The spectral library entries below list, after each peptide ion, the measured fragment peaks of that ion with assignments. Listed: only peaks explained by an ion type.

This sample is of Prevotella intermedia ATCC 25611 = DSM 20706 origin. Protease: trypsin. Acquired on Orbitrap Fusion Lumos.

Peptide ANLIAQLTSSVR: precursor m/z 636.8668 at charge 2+
158.092	20	a2
169.060	48	b2-NH3
175.119	74	y1
186.087	504	b2
199.180	42	int. LI-CO
200.103	20	int. AQ
227.175	38	int. LI
271.176	52	a3
299.171	489	b3
313.187	18	int. IAQ
361.220	23	y3
384.260	29	a4
395.229	20	b4-NH3
412.255	48	b4
448.251	55	y4
483.292	17	b5
535.323	17	y10-H2O++
549.299	178	y5
662.382	176	y6
773.417	25	y7-NH3
790.441	325	y7
843.465	24	y8-H2O
844.454	46	y8-NH3
861.477	999	y8
974.561	340	y9
981.536	20	b10-H2O
1087.643	71	y10
Match probability: 99%